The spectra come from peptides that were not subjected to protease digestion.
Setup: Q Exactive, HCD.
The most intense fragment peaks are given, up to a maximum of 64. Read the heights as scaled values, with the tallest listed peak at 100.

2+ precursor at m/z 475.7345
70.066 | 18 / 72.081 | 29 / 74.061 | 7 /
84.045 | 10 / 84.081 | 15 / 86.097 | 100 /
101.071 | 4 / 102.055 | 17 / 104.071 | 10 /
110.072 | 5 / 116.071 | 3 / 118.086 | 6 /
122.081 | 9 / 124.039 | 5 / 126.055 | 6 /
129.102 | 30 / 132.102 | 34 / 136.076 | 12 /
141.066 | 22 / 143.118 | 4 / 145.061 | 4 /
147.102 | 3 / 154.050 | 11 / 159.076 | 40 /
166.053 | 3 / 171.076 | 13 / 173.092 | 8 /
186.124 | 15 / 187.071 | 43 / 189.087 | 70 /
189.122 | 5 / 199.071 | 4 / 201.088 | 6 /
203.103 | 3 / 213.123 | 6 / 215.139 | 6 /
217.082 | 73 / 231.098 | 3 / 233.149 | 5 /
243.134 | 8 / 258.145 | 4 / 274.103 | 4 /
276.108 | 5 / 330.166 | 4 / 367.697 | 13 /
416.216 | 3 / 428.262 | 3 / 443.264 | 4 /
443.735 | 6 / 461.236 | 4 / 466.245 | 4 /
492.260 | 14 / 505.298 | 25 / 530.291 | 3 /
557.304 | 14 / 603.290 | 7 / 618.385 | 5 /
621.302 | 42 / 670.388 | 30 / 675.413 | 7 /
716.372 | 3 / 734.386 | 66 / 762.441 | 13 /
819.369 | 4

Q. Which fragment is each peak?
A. {"84.045": "immonium E-H2O", "86.097": "immonium L/I", "102.055": "immonium E", "132.102": "y1", "189.087": "a2", "189.122": "y2", "199.071": "b2-H2O", "215.139": "internal-EI-CO", "217.082": "b2", "243.134": "internal-EI", "330.166": "b3", "367.697": "y6^2", "428.262": "y4-CH4SO", "443.735": "precursor-CH4SO^2", "492.260": "y4", "557.304": "y5-CH4SO", "603.290": "y5-H2O", "621.302": "y5", "670.388": "y6-CH4SO", "716.372": "y6-H2O", "734.386": "y6", "819.369": "b7"}

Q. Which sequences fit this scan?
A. SEIERM(ox)GL
Conf.: 99%
Probably co-isolated: GESGLGKSTL (2+, m/z 474.75): b2 187.071, y2 233.149, b3 274.103, y5 505.298, y6 618.385, y8 762.441